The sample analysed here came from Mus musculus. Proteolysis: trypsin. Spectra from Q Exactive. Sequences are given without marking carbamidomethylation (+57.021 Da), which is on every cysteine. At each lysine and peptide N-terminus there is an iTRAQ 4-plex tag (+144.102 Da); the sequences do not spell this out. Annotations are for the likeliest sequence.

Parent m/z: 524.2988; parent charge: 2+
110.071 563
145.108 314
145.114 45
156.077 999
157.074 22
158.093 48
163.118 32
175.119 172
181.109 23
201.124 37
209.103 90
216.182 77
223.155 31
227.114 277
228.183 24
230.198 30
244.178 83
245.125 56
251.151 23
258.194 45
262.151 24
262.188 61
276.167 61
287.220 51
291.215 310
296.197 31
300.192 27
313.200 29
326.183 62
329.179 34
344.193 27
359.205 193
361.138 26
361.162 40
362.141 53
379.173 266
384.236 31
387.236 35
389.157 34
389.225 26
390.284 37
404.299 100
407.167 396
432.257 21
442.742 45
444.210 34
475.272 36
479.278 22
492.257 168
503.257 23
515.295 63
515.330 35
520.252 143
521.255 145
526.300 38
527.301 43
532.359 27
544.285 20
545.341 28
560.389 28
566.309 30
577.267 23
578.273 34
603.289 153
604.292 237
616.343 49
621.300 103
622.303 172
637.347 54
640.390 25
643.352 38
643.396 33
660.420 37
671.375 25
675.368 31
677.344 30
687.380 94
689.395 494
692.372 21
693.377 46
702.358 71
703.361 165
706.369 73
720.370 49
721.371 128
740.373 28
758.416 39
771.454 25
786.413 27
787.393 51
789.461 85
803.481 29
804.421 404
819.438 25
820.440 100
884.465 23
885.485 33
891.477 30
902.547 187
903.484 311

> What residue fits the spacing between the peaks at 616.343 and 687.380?
Delta = 71.037; match: alanine (A) (residue mass 71.037).

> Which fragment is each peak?
m/z 175.119: y1 +R
m/z 262.151: y2 +S
m/z 432.257: y4 +AV
m/z 545.341: y5 +L
m/z 689.395: y7 +GS
m/z 804.421: y8 +N[+0.9840]
m/z 244.178: b1 +V
m/z 359.205: b2 +N[+0.9840]
m/z 503.257: b4 +GS
m/z 616.343: b5 +L
m/z 687.380: b6 +A
m/z 158.093: y1-NH3
m/z 245.125: y2-NH3
m/z 344.193: y3-NH3
m/z 786.413: y8-H2O
m/z 787.393: y8-NH3
m/z 216.182: a1
m/z 515.295: p-H2O²⁺
m/z 145.108: intact tag

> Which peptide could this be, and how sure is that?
{"VN[+0.9840]GSLAVSR": "99%"}